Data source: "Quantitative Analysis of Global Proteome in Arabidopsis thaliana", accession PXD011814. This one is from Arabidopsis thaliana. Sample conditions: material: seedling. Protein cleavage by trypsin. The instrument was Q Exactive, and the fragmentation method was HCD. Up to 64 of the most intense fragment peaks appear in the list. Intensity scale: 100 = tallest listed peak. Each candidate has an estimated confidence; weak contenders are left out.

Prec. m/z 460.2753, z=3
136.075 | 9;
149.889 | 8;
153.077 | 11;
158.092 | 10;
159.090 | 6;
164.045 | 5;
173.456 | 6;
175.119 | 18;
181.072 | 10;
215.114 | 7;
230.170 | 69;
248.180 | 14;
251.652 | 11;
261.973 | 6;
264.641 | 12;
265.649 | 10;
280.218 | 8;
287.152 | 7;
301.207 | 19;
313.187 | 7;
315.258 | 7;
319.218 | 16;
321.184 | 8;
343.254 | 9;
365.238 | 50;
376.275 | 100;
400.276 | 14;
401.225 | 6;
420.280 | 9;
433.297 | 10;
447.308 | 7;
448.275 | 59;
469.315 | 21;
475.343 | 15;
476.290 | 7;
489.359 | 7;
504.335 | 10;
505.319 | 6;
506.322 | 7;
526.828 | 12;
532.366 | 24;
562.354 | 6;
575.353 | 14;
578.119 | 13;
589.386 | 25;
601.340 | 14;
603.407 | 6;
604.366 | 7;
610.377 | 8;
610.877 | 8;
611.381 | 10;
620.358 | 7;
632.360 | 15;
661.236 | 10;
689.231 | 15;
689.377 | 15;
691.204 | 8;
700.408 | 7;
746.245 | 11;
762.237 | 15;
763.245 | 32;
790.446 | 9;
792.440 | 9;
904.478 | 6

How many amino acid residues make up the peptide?
A total of 10 residues.

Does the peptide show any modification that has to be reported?
Yes, as follows: a TMT 6/10/11-plex tag on the N-terminus and a TMT 6/10/11-plex tag on K10.

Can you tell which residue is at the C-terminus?
Lysine, i.e. K.

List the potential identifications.
[+229.1629]-AFPSGTGGVK[+229.1629]
Match confidence: 99%

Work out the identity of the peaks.
376.28  y1
230.17  tag ion
448.28  b2
589.39  y4
532.37  y3
301.21  b1
632.36  b4
475.34  y2
689.38  b5
420.28  a2
604.37  a4
904.48  b8

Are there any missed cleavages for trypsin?
None.

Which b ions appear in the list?
b1, b2, b4, b5 and b8.

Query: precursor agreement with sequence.
A theoretical m/z of 460.2747 puts the error at +1.4 ppm.

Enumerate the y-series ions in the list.
y1, y2, y3 and y4.